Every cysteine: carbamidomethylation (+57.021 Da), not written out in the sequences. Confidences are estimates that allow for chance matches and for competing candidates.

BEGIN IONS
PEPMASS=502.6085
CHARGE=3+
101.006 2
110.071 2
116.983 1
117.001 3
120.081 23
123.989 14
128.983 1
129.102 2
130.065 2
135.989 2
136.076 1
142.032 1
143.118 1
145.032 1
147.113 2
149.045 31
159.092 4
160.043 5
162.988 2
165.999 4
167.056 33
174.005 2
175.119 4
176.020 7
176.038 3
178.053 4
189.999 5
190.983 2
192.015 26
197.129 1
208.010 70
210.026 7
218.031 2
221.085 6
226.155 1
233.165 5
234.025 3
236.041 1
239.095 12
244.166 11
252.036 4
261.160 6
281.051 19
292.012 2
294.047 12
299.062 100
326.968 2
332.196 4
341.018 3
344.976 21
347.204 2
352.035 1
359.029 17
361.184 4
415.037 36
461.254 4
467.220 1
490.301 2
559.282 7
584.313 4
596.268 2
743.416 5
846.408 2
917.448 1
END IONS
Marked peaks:
ion	m/z
imm F	120.081
y_2	244.166
b_5	584.313
y_1-H2O	129.102
y_1	147.113
b_7	846.408
y_4	490.301
y_2-H2O	226.155
b_8	917.448
Call: LRQEGFDAVFVPK (good, 90%)
Modifications: none; Formula: C70H108N18O19; Monoisotopic mass: 1504.8038 Da; Share of listed intensity explained: 8%; Cleavages seen: 6 of 12; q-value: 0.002; Order taken from the database: L1-G5, F6-D7, F10-V11

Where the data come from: Protease for the digest: trypsin. Mass spectrometer used: Orbitrap Fusion. Where isotope peaks gave a fragment's charge, it was converted to its singly charged m/z.